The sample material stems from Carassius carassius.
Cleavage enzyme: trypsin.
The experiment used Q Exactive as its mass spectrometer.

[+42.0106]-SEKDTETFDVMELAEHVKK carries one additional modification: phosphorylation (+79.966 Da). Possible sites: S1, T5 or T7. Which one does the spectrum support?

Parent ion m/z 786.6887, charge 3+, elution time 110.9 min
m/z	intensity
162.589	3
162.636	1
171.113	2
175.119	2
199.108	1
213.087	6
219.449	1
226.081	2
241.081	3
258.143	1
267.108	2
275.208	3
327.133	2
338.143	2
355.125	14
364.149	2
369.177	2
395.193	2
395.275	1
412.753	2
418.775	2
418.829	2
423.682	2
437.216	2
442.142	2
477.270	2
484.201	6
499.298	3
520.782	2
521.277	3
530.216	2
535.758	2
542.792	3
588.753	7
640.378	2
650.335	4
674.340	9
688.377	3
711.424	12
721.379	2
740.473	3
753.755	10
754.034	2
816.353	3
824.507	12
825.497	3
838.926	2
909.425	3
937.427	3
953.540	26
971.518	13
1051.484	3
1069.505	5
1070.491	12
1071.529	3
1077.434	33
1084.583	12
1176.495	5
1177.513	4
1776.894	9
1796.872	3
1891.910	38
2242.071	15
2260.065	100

The modification sits at S1, so the peptide is [+42.0106]-S[+79.9663]EKDTETFDVMELAEHVKK. y_15 at 1776.894 and y_16 at 1891.910 can be matched with the modification on S1, but not with it on T5. The ion evidence from y_15 at 1776.894 and y_16 at 1891.910 matches a modified S1 and not a modification on T7.

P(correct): 0.98
Annotation: b_2-H3PO4 at 241.081, int. EK at 258.143, int. EH at 267.108, y_2 at 275.208, int. TFD at 364.149, b_3-H3PO4 at 369.177, y_7++ at 412.753, int. AEHV at 437.216, y_8++ at 477.270, b_4-H3PO4 at 484.201, y_9++ at 542.792, b_10-H3PO4++ at 588.753, y_5 at 640.378, precursor-H3PO4+++ at 754.034, y_7 at 824.507, y_8 at 953.540, b_9-H3PO4 at 1077.434, y_9 at 1084.583, b_10-H3PO4 at 1176.495, y_15 at 1776.894, y_16 at 1891.910